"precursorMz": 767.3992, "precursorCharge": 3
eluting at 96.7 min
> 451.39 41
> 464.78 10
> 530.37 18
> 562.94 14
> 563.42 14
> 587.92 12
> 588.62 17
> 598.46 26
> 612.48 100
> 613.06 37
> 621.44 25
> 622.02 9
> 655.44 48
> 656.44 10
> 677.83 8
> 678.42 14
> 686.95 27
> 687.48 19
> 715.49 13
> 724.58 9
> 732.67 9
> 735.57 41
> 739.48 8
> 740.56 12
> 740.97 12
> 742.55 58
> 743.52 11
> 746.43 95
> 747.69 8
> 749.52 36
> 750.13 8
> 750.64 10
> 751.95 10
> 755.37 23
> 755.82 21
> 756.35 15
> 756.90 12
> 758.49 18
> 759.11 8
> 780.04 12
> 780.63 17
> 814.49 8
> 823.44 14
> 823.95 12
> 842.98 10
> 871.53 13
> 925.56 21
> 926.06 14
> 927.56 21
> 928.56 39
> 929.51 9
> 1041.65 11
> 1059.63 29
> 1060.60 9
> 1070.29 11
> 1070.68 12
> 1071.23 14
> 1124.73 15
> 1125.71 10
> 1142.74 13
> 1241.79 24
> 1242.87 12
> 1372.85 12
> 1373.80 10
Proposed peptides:
- (tmtpro)-LQSFFGGTVMGESGM(ox)K(tmtpro)	very high, 99%
Modified residues: a TMTpro tag on the N-terminus, oxidation on M15 and a TMTpro tag on K16
Chemical formula: C89[13C]14H164N20[15N]4O30S2
Mass error: -3.5 ppm
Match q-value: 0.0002
Precursor neutral mass: 2299.176 Da
Ion assignments:
451.39 → y1
598.46 → y2
655.44 → y3
742.55 → y4
871.53 → y5
928.56 → y6
1059.63 → y7
530.37 → y7++
780.63 → b4
927.56 → b5
1041.65 → b7
1142.74 → b8
1241.79 → b9
1372.85 → b10
686.95 → b10++
715.49 → b11++
780.04 → b12++
823.44 → b13++
925.56 → b15++
1124.73 → b8-H2O
562.94 → b8-H2O++
612.48 → b9-H2O++
677.83 → b10-H2O++
814.49 → b13-H2O++
842.98 → b14-H2O++
621.44 → b9++ or y9-H2O++
656.44 → y3 M+1
743.52 → y4 M+1
929.51 → y6 M+1
1060.60 → y7 M+1
1125.71 → b8-H2O M+1
1242.87 → b9 M+1

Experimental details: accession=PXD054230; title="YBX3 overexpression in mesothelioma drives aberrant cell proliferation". The sample was taken from Homo sapiens. Protease: trypsin. Spectra were acquired by CID fragmentation; the instrument was Orbitrap Fusion Lumos. Fragment tolerance: 0.5 m/z.